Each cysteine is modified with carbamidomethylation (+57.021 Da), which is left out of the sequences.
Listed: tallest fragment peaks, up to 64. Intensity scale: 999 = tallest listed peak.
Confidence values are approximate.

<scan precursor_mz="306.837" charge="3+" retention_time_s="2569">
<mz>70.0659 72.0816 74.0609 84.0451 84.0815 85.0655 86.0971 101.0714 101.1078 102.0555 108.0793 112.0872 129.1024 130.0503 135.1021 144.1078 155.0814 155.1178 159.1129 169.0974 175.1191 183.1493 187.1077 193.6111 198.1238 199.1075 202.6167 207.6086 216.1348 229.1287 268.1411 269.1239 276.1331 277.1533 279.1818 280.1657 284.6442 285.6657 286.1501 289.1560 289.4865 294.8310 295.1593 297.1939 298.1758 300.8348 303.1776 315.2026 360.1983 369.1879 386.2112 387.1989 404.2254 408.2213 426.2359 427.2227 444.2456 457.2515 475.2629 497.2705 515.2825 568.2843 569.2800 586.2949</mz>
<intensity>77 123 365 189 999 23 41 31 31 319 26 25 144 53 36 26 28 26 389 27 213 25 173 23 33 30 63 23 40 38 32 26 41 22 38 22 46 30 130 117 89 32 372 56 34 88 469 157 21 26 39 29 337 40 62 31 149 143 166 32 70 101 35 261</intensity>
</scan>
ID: KSVEATQR 99%
PTMs: none; Calculated mass: 917.4930 Da; Share of listed intensity explained: 77%; Cleavages seen: 6 of 7
Ions assigned:
immonium V	72.0816
immonium T	74.0609
immonium E-H2O	84.0451
immonium K-NH3	84.0815
immonium Q	101.0714
a1+	101.1078
immonium E	102.0555
immonium R-NH3	112.0872
int(SV-CO)	159.1129
int(SV-H2O)	169.0974
y1+	175.1191
int(SV)	187.1077
y3-H2O++	193.6111
b2-H2O+	198.1238
b2-NH3+	199.1075
y3++	202.6167
b2+	216.1348
y4-H2O++	229.1287
y2-NH3+	286.1501
b3-H2O+	297.1939
b3-NH3+	298.1758
p-H2O+++	300.8348
y2+	303.1776
b3+	315.2026
y3-H2O+	386.2112
y3-NH3+	387.1989
y3+	404.2254
b4-H2O+	426.2359
b4-NH3+	427.2227
b4+	444.2456
y4-H2O+	457.2515
y4+	475.2629
b5-H2O+	497.2705
b5+	515.2825
y5-H2O+	586.2949

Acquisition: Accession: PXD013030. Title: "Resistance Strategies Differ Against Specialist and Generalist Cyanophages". Recorded for this sample: organism: Synechococcus; treatment: cyanophage infection. The proteins were cleaved with trypsin. Tandem mass spectra were obtained on Q Exactive by means of HCD fragmentation.